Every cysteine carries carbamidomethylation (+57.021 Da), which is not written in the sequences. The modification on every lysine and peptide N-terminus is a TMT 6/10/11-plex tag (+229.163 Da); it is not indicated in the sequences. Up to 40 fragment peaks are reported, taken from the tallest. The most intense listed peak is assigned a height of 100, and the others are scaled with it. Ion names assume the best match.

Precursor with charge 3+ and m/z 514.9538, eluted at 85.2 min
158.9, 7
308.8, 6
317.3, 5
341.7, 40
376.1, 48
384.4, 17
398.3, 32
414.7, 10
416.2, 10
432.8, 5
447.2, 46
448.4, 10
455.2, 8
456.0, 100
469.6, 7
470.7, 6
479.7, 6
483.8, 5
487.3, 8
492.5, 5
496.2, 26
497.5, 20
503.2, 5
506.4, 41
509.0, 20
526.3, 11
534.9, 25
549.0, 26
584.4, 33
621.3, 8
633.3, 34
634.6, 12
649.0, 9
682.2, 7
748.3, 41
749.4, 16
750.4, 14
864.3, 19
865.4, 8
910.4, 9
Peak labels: imm(W) = 158.9 | y3²⁺ = 317.3 | b3²⁺ = 341.7 | y1 = 376.1 | b4²⁺ = 398.3 | y2 = 447.2 | y2 iso1 = 448.4 | b5²⁺ = 456.0 | b2 = 496.2 | precursor-H2O³⁺ = 509.0 | b6²⁺ = 549.0 | b7²⁺ = 584.4 | y3 = 633.3 | b3 = 682.2 | y4 = 748.3 | y4 iso1 = 749.4 | b5 = 910.4
Call: EHWLDWAK (very strong, 99%)
Mods: only the fixed ones; Elemental formula: C68[13C]8H109N15[15N]2O17; Calculated monoisotopic mass: 1541.8396 Da; Mass error: -0.0 ppm; Bond coverage: 6 of 7; Neutral mass: 1541.840 Da; Residues whose order the peaks leave open: E1-H2

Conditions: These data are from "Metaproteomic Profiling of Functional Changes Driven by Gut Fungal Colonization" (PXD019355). The sample was sourced from Mus musculus. For digestion, trypsin was used. MS instrument: Orbitrap Fusion Lumos | fragmentation: CID. Fragments were measured at unit resolution, so match them within 0.5 m/z.